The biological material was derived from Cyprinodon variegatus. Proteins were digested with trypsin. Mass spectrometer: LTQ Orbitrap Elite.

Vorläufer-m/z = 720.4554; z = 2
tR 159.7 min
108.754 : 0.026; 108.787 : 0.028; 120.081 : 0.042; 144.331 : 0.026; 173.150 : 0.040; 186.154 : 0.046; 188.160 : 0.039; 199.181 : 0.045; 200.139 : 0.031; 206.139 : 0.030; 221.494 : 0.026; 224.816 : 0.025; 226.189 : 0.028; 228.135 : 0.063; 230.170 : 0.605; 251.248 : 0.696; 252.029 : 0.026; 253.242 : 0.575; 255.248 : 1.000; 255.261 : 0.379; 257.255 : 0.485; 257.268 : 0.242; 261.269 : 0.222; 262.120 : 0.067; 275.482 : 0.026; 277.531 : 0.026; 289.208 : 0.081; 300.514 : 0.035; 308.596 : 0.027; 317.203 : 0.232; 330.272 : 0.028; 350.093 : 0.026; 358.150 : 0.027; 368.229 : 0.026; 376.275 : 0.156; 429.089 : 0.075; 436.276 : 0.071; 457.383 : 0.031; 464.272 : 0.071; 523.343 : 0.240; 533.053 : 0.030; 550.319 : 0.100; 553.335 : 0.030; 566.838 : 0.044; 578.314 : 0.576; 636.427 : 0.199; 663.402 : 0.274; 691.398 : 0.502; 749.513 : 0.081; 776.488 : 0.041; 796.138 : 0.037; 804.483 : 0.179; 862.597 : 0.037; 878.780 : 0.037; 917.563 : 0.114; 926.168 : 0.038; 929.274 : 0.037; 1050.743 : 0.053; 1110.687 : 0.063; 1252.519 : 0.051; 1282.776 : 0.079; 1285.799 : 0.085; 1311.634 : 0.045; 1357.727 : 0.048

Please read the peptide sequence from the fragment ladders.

The precursor appears at m/z 720.4554 with charge 2+; its neutral mass is 1438.896 Da.

Series: y; read from: C-terminus; start: water plus a proton (19.018):
y1 376.275: +357.257 = K(+229.16)
y2 523.343: +147.068 = F
y3 636.427: +113.084 = L/I
y4 749.513: +113.086 = L/I
y5 862.597: +113.084 = L/I
From the last y ion to the intact peptide (MH+): 577.31 = residues not identified by this step

b ladder, starting at 1.007 for a proton, read from the N-terminus:
b1 317.203: +316.196 = S with the terminal +229.16
b2 464.272: +147.069 = F
b3 578.314: +114.042 = N
b4 691.398: +113.084 = L/I
b5 804.483: +113.085 = L/I
b6 917.563: +113.080 = L/I
Whole peptide (MH+, less water) minus the last b ion: 504.33 = a gap that could be F + K(+229.16)

The matched peptide reads [+229.1629]-SFNLIIFK[+229.1629] and has a calculated mass of 1438.895 Da. Caveat: nothing in these steps tells L from I.

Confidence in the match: 99%
Peak annotations: 376.275 [y1], 523.343 [y2], 636.427 [y3], 749.513 [y4], 862.597 [y5], 317.203 [b1], 464.272 [b2], 578.314 [b3], 691.398 [b4], 804.483 [b5], 917.563 [b6], 289.208 [a1], 436.276 [a2], 550.319 [a3], 663.402 [a4], 776.488 [a5], 120.081 [imm F], 230.170 [tag ion]